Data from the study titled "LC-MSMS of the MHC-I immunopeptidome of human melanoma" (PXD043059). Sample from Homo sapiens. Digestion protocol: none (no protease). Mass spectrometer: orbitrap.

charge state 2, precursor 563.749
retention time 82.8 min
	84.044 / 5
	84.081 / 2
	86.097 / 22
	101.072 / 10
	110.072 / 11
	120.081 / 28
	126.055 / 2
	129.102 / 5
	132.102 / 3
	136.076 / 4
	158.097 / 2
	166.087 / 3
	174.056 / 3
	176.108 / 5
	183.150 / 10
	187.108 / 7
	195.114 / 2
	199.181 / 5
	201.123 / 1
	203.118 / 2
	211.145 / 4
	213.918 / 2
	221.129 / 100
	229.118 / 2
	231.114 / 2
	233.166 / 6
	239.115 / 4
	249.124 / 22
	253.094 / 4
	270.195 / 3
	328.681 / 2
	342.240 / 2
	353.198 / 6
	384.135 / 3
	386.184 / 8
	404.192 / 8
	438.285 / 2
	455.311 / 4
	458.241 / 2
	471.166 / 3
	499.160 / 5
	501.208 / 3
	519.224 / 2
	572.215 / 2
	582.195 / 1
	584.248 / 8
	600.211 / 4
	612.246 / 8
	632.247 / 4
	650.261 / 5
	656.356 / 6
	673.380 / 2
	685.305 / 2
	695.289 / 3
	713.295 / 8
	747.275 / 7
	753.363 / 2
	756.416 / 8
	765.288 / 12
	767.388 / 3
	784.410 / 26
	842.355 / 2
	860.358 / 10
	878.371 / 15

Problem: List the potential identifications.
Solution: TFLDMDHTF
Estimated confidence: confident

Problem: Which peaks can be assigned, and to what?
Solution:
* 166.087 = y1 +F
* 404.192 = y3 +HT
* 519.224 = y4 +D
* 650.261 = y5 +M
* 765.288 = y6 +D
* 878.371 = y7 +L
* 249.124 = b2 +TF
* 860.358 = b7
* 386.184 = y3-H2O
* 501.208 = y4-H2O
* 632.247 = y5-H2O
* 747.275 = y6-H2O
* 231.114 = b2-H2O
* 842.355 = b7-H2O
* 221.129 = a2
* 201.123 = int. LD-CO
* 229.118 = int. LD
* 239.115 = int. HT
* 253.094 = int. DH
* 384.135 = int. MDH
* 499.160 = int. DMDH
* 86.097 = imm. L/I
* 110.072 = imm. H
* 120.081 = imm. F

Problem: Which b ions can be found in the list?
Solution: b2 and b7.